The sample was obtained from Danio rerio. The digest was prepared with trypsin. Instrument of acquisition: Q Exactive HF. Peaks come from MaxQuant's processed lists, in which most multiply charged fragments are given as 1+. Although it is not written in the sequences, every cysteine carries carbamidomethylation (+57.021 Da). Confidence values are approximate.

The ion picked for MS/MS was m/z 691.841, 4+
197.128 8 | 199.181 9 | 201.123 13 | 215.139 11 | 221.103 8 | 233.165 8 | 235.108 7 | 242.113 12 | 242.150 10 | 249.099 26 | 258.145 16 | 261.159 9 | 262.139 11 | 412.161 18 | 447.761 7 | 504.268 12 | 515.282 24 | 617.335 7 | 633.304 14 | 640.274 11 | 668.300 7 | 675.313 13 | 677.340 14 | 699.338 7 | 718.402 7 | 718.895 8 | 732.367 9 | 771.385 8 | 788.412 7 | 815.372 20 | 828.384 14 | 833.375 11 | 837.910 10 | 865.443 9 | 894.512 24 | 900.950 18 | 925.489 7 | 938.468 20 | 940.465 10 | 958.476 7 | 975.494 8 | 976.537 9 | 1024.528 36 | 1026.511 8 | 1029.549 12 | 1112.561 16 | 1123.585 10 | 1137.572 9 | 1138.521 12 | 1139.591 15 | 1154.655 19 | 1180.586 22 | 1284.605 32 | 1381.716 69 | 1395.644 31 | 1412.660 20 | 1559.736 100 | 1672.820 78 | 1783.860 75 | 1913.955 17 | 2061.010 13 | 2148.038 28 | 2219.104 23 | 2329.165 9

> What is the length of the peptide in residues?
The peptide has 25 residues.

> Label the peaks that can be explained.
262.139 y2, 504.268 y4, 633.304 y5, 732.367 y6, 975.494 y8, 1112.561 y9, 1284.605 y11, 1412.660 y12, 1559.736 y13, 1672.820 y14, 900.950 y15^2+, 1913.955 y16, 2061.010 y17, 2148.038 y18, 2219.104 y19, 958.476 y8-NH3, 1395.644 y12-NH3, 828.384 y14-NH3^2+, 1783.860 y15-NH3, 2329.165 y20-H2O, 242.113 b3-H2O, 833.375 b9-H2O, 233.165 internal-FL-CO, 235.108 internal-SF, 242.150 internal-LQ, 261.159 internal-FL

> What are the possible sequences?
GTTGTQASFLQLFQGDHDKVEELDK (0.99)

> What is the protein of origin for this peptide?
Adenylosuccinate lyase (adsl, F1R293), residues 198 to 222.